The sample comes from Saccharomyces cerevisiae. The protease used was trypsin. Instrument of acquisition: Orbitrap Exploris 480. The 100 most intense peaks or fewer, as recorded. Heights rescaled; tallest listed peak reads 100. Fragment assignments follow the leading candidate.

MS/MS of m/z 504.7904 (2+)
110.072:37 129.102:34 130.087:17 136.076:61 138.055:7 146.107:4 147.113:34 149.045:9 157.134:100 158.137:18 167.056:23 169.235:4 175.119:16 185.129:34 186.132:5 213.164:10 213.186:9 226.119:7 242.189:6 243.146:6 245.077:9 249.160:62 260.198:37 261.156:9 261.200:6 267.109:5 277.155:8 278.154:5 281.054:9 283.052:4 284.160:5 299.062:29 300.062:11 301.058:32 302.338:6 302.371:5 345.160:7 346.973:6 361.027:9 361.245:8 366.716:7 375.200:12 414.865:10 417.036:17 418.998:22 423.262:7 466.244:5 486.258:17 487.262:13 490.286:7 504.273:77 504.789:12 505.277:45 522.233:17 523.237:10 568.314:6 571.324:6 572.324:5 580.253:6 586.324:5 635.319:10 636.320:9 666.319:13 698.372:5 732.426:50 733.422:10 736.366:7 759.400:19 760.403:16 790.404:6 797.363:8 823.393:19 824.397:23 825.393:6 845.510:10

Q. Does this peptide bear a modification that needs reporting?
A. None to report.

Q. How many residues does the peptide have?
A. 8 amino acid residues.

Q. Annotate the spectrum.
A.
  129.10 y1-H2O
  130.09 y1-NH3
  136.08 immonium Y
  147.11 y1
  249.16 a2
  260.20 y2
  261.20 y2 13C
  277.16 b2
  361.25 y3
  366.72 y6 2+
  375.20 b6 2+
  423.26 y7 2+
  490.29 y4
  504.79 p 2+
  732.43 y6
  845.51 y7

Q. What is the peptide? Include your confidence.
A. YINKETLK [99%]

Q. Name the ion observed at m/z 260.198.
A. Identity of m/z 260.198: y2 - the last 2 residues (LK), charge 1+.

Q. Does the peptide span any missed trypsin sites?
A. Missed cleavage count: 1; located after K4.

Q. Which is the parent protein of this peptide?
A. Mitochondrial pyruvate carrier 1 (MPC1, P53157), residues 17 to 24.